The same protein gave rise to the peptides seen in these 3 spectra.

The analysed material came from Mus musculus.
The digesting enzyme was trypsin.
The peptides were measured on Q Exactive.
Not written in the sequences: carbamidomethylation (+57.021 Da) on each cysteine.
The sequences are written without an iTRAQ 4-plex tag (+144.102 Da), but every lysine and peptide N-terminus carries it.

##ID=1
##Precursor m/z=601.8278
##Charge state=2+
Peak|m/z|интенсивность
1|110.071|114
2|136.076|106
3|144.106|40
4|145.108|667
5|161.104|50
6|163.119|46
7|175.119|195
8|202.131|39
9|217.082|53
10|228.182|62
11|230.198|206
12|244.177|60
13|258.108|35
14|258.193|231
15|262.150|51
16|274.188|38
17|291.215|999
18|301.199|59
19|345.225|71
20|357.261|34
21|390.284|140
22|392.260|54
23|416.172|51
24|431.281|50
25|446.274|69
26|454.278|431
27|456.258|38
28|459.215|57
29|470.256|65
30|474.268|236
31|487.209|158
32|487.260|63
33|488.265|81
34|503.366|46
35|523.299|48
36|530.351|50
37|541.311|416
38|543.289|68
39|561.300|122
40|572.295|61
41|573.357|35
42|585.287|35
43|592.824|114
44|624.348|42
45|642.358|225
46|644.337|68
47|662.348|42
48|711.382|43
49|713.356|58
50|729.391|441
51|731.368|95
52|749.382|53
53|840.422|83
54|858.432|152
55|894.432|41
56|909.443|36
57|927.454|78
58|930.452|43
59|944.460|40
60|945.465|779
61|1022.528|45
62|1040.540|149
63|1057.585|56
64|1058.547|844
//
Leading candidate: LSESTSYK 99%
Peak labels: y(1) = 291.215 | y(7) = 945.465 | intact tag = 145.108 | y(5) = 729.391 | y(2) = 454.278 | y(3) = 541.311 | b(3) = 474.268 | b(1) = 258.193 | y(4) = 642.358 | a(1) = 230.198 | y(6) = 858.432 | b(4) = 561.300 | prec-H2O^2 = 592.824 | Y immonium = 136.076 | b(6)-H2O = 731.368 | y(6)-H2O = 840.422 | y(7)-H2O = 927.454 | b(2) = 345.225 | a(3) = 446.274 | b(5)-H2O = 644.337 | b(4)-H2O = 543.289 | SE internal = 217.082 | b(6) = 749.382 | y(3)-H2O = 523.299 | y(5)-H2O = 711.382 | y(4)-H2O = 624.348 | b(5) = 662.348 | b(7)-H2O = 894.432 | y(1)-NH3 = 274.188 | b(3)-H2O = 456.258

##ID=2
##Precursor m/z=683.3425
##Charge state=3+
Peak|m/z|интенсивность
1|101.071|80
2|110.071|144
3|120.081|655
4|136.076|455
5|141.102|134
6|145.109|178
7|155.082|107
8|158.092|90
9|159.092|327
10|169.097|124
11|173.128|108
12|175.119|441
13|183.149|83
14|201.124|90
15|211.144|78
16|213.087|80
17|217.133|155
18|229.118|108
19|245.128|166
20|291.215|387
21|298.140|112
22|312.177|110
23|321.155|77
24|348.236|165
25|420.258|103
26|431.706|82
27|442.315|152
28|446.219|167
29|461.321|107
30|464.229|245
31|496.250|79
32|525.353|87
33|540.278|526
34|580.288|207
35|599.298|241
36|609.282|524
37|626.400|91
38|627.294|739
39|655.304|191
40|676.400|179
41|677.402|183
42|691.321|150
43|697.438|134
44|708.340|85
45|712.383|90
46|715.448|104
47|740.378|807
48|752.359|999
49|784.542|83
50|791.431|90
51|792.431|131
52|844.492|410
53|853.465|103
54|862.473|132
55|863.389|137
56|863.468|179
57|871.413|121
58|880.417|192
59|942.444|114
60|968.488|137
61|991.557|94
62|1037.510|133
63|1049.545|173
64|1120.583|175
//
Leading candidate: MTSYIIDSLQPDTTYR 99%
Peak labels: y(6) = 752.359 | b(5) = 740.378 | b(4) = 627.294 | y(4) = 540.278 | b(4)-H2O = 609.282 | Y immonium = 136.076 | y(1) = 175.119 | b(3) = 464.229 | a(4) = 599.298 | y(7) = 880.417 | y(5) = 655.304 | intact tag = 145.109 | b(3)-H2O = 446.219 | y(7)-NH3 = 863.389 | b(7) = 968.488 | b(8)-H2O = 1037.510 | SL-CO internal = 173.128 | ID internal = 229.118 | b(6) = 853.465 | y(1)-NH3 = 158.092 | a(5) = 712.383 | SL internal = 201.124 | y(7)-H2O^2 = 431.706 | Q immonium = 101.071 | PD internal = 213.087 | y(2)-NH3 = 321.155

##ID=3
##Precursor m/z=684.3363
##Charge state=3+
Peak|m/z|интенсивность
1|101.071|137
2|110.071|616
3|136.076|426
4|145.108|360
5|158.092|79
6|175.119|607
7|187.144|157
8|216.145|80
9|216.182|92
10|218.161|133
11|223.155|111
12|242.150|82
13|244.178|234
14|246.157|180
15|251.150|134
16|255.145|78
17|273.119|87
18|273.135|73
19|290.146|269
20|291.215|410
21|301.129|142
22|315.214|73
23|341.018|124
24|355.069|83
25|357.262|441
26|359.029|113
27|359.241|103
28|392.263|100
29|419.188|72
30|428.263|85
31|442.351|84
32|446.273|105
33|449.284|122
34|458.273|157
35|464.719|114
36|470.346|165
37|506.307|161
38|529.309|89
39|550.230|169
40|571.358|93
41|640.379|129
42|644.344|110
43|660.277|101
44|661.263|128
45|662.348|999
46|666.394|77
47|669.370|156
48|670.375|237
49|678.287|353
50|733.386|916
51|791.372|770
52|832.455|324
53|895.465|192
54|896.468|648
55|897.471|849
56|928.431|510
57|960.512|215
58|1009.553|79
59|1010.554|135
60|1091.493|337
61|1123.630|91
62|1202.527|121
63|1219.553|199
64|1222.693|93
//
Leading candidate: TLSTDAVQYHLQMEDR 99%
Peak labels: b(5) = 662.348 | b(6) = 733.386 | y(6) = 791.372 | H immonium = 110.071 | y(1) = 175.119 | y(7) = 928.431 | Y immonium = 136.076 | intact tag = 145.108 | y(5) = 678.287 | y(8) = 1091.493 | b(7) = 832.455 | y(2) = 290.146 | b(8) = 960.512 | y(9) = 1219.553 | b(1) = 246.157 | y(4) = 550.230 | YH internal = 301.129 | Q immonium = 101.071 | HL internal = 251.150 | a(1) = 218.161 | y(5)-NH3 = 661.263 | y(9)-NH3 = 1202.527 | y(7)^2 = 464.719 | HL-CO internal = 223.155 | b(5)-H2O = 644.344 | b(3) = 446.273 | b(2) = 359.241 | y(5)-H2O = 660.277 | b(4)-H2O = 529.309 | y(2)-NH3 = 273.119 | b(3)-H2O = 428.263 | LQ internal = 242.150 | y(1)-NH3 = 158.092 | YH-CO internal = 273.135 | y(3) = 419.188

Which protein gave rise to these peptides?
Fibronectin type-III domain-containing protein 3A (Fndc3a, Q8BX90).

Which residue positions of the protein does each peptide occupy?
MTSYIIDSLQPDTTYR (910-925), TLSTDAVQYHLQMEDR (978-993), LSESTSYK (1013-1020).

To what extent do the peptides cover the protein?
The coverage comes to 40 of 1198 residues, or 3%.